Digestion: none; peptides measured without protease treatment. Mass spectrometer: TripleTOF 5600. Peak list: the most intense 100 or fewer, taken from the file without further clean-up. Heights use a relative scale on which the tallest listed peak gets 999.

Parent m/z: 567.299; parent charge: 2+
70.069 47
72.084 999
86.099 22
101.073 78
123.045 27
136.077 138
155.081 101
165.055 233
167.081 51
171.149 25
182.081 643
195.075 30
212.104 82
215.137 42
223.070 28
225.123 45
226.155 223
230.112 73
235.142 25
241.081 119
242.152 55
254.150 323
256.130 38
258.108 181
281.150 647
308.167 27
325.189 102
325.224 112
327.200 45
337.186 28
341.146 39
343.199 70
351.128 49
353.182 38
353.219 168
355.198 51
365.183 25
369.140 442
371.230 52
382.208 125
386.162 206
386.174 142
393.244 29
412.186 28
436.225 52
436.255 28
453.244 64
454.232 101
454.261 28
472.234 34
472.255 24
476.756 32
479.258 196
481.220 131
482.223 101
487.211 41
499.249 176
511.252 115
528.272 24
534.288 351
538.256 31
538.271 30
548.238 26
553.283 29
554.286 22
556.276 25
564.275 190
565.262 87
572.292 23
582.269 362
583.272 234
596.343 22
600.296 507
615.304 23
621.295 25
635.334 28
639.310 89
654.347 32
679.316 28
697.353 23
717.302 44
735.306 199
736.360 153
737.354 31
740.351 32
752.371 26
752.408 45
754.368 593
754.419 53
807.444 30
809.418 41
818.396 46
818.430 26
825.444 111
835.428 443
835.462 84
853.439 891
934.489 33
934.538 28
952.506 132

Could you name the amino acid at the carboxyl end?
Y = tyrosine.

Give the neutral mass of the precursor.
That works out to 1132.583 Da: (m/z − 1.00728) × 2.

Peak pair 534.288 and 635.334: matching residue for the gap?
Peak-to-peak difference 101.046; matches threonine (T), residue mass 101.048.

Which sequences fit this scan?
QEQLTPGVVY
Reliability: 99%

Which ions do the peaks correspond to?
182.08: y1
281.15: y2
534.29: y5
635.33: y6
258.11: b2
386.16: b3
499.25: b4
600.30: b5
697.35: b6
754.37: b7
853.44: b8
952.51: b9
241.08: b2-NH3
369.14: b3-NH3
736.36: b7-H2O
737.35: b7-NH3
835.43: b8-H2O
934.49: b9-H2O
101.07: a1
230.11: a2
825.44: a8
155.08: int. PG
215.14: int. LT
242.15: int. QL
254.15: int. PGV
256.13: int. TPG
325.19: int. QLT-H2O
343.20: int. QLT
353.22: int. PGVV
355.20: int. TPGV
472.23: int. EQLT
86.10: L/I immonium
136.08: Y immonium

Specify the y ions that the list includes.
y1, y2, y5 and y6.

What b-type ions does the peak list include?
b2, b3, b4, b5, b6, b7, b8 and b9.

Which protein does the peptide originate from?
MKI67 FHA domain-interacting nucleolar phosphoprotein (NIFK, Q9BYG3), residues 39 to 48.

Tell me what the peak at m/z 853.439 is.
Ion: b8. m/z: 853.439. Corresponds to the first 8 residues (QEQLTPGV), charge 1+.